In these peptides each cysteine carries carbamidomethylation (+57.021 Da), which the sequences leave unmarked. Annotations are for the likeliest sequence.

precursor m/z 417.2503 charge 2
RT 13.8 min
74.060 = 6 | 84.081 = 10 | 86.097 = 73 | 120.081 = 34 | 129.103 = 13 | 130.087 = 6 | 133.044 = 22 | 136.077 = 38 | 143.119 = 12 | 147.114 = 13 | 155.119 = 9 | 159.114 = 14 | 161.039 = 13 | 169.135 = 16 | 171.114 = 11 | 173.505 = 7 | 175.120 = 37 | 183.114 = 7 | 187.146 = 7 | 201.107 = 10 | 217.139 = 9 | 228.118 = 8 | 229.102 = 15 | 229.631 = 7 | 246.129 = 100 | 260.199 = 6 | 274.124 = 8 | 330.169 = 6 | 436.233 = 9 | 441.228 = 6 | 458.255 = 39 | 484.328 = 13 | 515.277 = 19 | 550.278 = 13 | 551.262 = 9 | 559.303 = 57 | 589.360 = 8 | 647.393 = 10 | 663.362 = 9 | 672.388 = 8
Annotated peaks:
- y(1)+, 175.120
- y(4)+, 484.328
- y(5)+, 647.393
- a(2)+, 159.114
- imm. L/I, 86.097
- imm. Y, 136.077
Best match: SVYPLVR
Confidence in the match: strong, 95%
Formula: C39H64N10O10
Cleavages seen: 3 of 6
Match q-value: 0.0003
Protein match: Protein HGH1 (HGH1, P48362)
Species: Saccharomyces cerevisiae
Observed mass: 832.486 Da

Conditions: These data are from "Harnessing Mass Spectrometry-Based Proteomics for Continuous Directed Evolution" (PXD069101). The analysed material came from Saccharomyces cerevisiae. The sample: method: nano C18 LC, Orbitrap Fusion DDA, label-free. Peptides were generated by digestion with trypsin. Fragment ions were generated by HCD.